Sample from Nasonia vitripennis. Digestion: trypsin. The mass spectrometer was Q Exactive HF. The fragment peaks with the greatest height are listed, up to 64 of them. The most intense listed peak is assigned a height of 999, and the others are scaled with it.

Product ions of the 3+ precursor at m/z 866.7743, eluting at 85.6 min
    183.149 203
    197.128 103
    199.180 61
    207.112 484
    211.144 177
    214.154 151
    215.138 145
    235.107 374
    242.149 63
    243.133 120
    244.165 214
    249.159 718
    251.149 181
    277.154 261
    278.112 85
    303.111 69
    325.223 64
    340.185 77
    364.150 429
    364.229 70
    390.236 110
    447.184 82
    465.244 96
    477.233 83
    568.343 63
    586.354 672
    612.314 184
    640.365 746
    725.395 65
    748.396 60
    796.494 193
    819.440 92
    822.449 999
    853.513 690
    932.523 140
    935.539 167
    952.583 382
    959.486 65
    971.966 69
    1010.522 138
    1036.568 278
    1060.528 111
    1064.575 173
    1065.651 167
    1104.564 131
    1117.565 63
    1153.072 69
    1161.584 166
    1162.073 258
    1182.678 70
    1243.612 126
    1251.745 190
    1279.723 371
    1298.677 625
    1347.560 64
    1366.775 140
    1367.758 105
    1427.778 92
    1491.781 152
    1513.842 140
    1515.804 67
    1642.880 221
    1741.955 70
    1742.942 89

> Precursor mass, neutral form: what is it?
Taking the proton mass 1.00728 off the m/z and then multiplying by 3 gives 2597.301 Da.

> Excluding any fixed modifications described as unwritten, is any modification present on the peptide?
No reportable modification.

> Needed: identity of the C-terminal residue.
Lysine (K).

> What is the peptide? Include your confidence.
IYNGMDYVEFDWLVGPIPVKDK
Probability correct: 0.99
Competing matches: none close

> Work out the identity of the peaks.
a2+ (249.16), b2+ (277.15), int(NGM) (303.11), int(PVK) (325.22), y3+ (390.24), y5-H2O+ (568.34), y5+ (586.35), y7+ (796.49), y8+ (853.51), y9+ (952.58), y17++ (1010.52), y10+ (1065.65), y19++ (1104.56), y20-NH3++ (1153.07), y20++ (1161.58), y11+ (1251.75), b11+ (1347.56), y12+ (1366.78), y13+ (1513.84), y14+ (1642.88), y15+ (1741.96)

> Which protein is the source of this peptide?
Alpha-mannosidase (A0A7M7GHV9), residues 687 to 708 (other genes whose proteins hold it: 1).

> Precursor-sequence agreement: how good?
Expected m/z 866.7698; deviation +5.2 ppm.

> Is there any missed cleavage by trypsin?
1 skipped, after K20.

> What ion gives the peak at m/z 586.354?
m/z 586.354 represents y5+, namely the last 5 residues (PVKDK), charge 1+.